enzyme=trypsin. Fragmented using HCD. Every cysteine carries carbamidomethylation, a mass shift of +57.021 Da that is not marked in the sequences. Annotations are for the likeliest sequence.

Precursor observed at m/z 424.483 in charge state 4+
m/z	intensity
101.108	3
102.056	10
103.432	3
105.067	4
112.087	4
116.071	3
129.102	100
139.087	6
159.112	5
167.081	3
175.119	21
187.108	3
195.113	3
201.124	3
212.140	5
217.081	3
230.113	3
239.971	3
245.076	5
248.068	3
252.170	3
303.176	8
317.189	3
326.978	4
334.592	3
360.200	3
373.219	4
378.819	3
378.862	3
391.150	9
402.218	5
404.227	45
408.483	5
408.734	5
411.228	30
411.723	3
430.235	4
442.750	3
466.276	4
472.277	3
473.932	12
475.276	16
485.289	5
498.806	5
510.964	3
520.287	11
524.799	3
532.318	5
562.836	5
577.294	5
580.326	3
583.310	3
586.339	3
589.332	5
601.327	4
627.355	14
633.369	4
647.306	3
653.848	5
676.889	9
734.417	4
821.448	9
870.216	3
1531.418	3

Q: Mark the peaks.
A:
- 175.12: y1 +R
- 303.18: y2 +Q
- 404.23: y3 +T
- 532.32: y4 +K
- 633.37: y5 +T
- 317.19: y5²⁺
- 734.42: y6 +T
- 821.45: y7 +S
- 411.23: y7²⁺
- 475.28: y8²⁺ +K
- 589.33: y10²⁺ +EV
- 653.85: y11²⁺ +E
- 473.93: y12³⁺ +I
- 195.11: b3²⁺ +M[Oxidation]KI
- 647.31: b5 +EE
- 402.22: y7-H2O²⁺
- 466.28: y8-H2O²⁺
- 580.33: y10-H2O²⁺
- 212.14: b2-CH4SO
- 583.31: b5-CH4SO
- 408.48: precursor-CH4SO⁴⁺
- 101.11: imm K
- 102.06: imm E
- 112.09: imm R-NH3
- 408.73: precursor-CH4SO⁴⁺ 13C

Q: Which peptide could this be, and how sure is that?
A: M[Oxidation]KIEEVKSTTKTQR
Confidence: 99%
Could also be: nothing close

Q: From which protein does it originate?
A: RuvB-like 1 (RUVBL1, Q9Y265), residues 1 to 14.

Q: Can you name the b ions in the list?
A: b3 and b5.

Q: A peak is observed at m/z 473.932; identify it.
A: What appears at m/z 473.932 is y12³⁺, namely the last 12 residues (IEEVKSTTKTQR), charge 3+.

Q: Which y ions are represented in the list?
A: y1, y2, y3, y4, y5, y6, y7, y8, y10, y11 and y12.